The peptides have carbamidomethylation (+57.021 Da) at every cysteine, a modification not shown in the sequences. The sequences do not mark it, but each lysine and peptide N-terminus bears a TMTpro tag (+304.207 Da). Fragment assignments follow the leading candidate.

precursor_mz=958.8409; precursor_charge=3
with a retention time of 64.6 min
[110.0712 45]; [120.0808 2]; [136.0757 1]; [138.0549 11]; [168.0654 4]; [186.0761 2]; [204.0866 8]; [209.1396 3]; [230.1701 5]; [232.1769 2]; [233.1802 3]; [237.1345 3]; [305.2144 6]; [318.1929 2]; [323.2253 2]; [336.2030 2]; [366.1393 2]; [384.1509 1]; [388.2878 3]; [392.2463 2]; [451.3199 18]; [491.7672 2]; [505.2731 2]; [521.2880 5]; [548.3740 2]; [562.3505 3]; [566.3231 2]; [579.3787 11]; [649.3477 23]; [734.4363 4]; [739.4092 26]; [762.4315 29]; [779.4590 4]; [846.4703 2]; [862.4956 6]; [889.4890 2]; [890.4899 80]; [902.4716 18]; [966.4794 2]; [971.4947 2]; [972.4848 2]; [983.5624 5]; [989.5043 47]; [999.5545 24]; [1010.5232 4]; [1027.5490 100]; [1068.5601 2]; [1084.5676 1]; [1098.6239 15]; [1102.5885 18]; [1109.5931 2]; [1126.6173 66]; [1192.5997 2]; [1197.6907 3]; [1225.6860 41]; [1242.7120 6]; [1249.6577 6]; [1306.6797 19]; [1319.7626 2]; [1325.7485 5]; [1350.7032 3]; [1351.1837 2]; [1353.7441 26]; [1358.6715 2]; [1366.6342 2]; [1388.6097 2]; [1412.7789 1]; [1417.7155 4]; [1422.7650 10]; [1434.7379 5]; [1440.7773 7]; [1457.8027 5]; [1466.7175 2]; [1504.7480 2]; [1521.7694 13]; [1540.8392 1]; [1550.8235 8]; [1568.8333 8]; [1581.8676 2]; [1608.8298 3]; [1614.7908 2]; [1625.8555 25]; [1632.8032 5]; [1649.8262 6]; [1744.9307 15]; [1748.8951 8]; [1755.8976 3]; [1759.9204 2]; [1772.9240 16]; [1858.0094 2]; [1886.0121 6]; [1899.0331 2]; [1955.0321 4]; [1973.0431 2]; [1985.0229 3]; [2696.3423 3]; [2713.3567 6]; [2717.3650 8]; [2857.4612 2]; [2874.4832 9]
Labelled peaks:
1027.55 b(6)+
890.49 b(5)+
1126.62 b(7)+
989.50 y(5)+
110.07 immonium H
1225.69 b(8)+
762.43 b(4)+
1353.74 b(9)+
739.41 y(3)+
1625.86 b(12)+
999.55 a(6)+
649.35 b(3)+
1306.68 y(8)+
451.32 y(1)+
902.47 y(4)+
1102.59 y(6)+
1772.92 b(13)+
1744.93 a(13)+
1098.62 a(7)+
1521.77 y(10)+
579.38 y(2)+
1422.77 b(10)-H2O+
1550.82 b(11)-H2O+
1568.83 b(11)+
1748.90 y(12)+
1440.78 b(10)+
1886.01 b(14)+
1249.66 y(7)+
1649.83 y(11)+
305.21 cleaved tag
862.50 a(5)+
521.29 b(2)+
1632.80 y(11)-NH3+
1434.74 y(9)+
1325.75 a(9)+
1955.03 b(15)-H2O+
1010.52 b(6)-NH3+
734.44 a(4)+
1417.72 y(9)-NH3+
237.13 int(HV)
1608.83 b(12)-NH3+
1197.69 a(8)+
209.14 int(HV-CO)
1985.02 y(14)+
1755.90 b(13)-NH3+
562.35 y(2)-NH3+
1068.56 b(16)++
1973.04 b(15)+
392.25 b(1)+
1504.75 y(10)-NH3+
971.49 y(5)-H2O+
972.48 y(5)-NH3+
505.27 b(6)-H2O++
1858.01 a(14)+
336.20 int(HVV)
1109.59 b(7)-NH3+
120.08 immonium F
1084.57 y(6)-H2O+
1540.84 a(11)+
136.08 immonium Y
1412.78 a(10)+
Interpretation: SEQLQHVVQSQGFISYCQK [99%]
Chemical formula: C114[13C]14H202N30[15N]4O38S
Calculated monoisotopic mass: 2873.4991 Da
Error: +0.6 ppm
Cleavages seen: 18 of 18
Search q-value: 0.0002
Protein match: Protein transport protein Sec31A (Sec31a, Q9Z2Q1)
Protein positions: 441-459

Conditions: The sample was taken from Rattus norvegicus. Young adult (8 weeks) and aged (70 weeks) rats received ethanol or water by gavage every other day ten times, then were tested for spatial memory and behavioral flexibility. Hippocampal proteomes and phosphoproteomes were compared between ethanol- and water-treated rats within each age group using TMTpro multiplexing, with one plex per age group fractionated into many runs. The proteins had been digested by trypsin. Measurements were performed with Q Exactive HF as the instrument.